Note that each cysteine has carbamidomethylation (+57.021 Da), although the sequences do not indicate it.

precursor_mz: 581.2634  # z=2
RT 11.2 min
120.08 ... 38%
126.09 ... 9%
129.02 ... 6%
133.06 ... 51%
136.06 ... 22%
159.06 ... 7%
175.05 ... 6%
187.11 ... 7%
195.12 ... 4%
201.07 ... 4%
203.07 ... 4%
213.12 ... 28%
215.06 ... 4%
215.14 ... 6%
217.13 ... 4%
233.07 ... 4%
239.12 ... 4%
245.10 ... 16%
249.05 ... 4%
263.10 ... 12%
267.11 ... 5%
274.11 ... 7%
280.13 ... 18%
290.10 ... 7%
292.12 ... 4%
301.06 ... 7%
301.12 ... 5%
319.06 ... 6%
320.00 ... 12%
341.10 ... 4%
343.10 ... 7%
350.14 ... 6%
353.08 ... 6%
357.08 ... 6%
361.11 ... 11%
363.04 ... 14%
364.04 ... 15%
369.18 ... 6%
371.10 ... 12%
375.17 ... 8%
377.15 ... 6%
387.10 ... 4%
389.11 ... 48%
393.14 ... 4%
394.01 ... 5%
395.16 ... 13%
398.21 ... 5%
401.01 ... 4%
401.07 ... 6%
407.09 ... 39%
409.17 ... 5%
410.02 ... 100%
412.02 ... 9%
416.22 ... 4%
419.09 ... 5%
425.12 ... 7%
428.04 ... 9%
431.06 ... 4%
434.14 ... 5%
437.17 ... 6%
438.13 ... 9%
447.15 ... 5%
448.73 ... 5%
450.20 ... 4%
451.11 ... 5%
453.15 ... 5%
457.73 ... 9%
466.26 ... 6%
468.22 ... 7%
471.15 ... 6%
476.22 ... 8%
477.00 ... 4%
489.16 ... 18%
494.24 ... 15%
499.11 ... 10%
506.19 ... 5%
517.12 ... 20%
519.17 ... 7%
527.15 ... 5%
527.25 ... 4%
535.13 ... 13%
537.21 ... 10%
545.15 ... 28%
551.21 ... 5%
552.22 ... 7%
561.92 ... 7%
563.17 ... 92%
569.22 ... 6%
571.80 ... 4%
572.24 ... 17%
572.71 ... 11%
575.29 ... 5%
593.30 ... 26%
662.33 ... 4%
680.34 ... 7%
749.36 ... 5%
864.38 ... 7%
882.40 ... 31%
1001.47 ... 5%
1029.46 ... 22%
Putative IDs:
- EHQVVSSDFN: 99%
Elemental formula: C49H72N14O19
Monoisotopic mass: 1160.5098 Da
Matched intensity: 25%
Backbone bonds with an ion: 6 of 9
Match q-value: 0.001
Protein match: Glyceraldehyde-3-phosphate dehydrogenase (GAPDH, P04406)
Residues: 278-287
Assigned peaks: 133.06 y1, 280.13 y2, 569.22 y5, 267.11 b2, 494.24 b4, 593.30 b5, 680.34 b6, 882.40 b8, 1029.46 b9, 263.10 y2-NH3, 377.15 y3-H2O, 551.21 y5-H2O, 476.22 b4-H2O, 575.29 b5-H2O, 662.33 b6-H2O, 749.36 b7-H2O, 864.38 b8-H2O, 1001.47 a9, 290.10 internal SSD, 350.14 internal SDF, 437.17 internal SSDF, 120.08 imm F

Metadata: The sample analysed here came from Homo sapiens. Recorded for this sample: strain: A375; material: melanoma cells; genotype: wild type; extract: MHC class I immunopeptides (mild acid elution); method: Orbitrap Astral, data dependent acquisition. Undigested sample; no protease applied. Note that fragmentation was by HCD.